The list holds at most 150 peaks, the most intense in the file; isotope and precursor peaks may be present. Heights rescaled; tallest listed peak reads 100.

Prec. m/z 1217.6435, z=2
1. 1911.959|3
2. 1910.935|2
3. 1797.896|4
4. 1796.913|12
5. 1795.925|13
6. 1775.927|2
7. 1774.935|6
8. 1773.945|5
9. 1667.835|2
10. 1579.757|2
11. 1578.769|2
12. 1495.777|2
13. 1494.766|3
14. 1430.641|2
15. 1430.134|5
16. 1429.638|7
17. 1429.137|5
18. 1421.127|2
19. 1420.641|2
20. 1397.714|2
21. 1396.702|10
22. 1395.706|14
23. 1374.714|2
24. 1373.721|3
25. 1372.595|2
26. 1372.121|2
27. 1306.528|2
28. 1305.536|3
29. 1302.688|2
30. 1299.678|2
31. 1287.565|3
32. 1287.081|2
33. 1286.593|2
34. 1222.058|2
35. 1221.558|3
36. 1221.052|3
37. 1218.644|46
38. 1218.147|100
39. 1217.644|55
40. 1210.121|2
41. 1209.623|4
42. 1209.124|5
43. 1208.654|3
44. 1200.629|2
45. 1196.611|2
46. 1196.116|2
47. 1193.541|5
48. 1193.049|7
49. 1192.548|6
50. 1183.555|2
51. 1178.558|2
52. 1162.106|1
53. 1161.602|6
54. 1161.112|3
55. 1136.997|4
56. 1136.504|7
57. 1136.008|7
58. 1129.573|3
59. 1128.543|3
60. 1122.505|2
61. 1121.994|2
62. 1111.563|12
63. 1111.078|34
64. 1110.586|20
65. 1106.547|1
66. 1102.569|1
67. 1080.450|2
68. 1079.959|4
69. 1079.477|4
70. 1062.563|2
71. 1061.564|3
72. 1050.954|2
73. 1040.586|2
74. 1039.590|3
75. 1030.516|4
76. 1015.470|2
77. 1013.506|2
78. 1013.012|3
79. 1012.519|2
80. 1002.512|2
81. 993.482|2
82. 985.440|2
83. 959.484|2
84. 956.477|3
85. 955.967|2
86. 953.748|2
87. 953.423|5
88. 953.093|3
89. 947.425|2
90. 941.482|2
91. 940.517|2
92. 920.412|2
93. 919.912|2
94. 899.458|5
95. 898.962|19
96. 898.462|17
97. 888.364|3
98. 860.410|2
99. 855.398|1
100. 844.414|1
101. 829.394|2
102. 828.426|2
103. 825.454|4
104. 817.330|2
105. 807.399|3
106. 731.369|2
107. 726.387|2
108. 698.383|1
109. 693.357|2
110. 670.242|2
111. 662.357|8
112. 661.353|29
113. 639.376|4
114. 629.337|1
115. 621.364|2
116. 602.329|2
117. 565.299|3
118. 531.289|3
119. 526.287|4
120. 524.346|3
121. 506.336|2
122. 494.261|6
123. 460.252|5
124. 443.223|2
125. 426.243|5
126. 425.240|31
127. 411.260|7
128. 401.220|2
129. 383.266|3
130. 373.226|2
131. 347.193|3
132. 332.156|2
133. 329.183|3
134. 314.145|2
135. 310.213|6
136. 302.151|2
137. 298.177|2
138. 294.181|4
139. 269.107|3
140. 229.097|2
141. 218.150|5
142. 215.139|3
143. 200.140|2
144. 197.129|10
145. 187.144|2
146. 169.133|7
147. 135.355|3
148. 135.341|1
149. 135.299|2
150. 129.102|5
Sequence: unassigned
Measured neutral mass: 2433.272 Da

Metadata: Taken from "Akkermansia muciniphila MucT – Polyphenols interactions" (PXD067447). The sample material stems from Akkermansia muciniphila ATCC BAA-835. Conditions of this sample: strain: MucT (ATCC BAA-835); material: cells; medium: basal medium; treatment: vehicle control; time: 12 h. Protein digestion was performed with trypsin. Instrument = Orbitrap Exploris 480; fragmentation = HCD.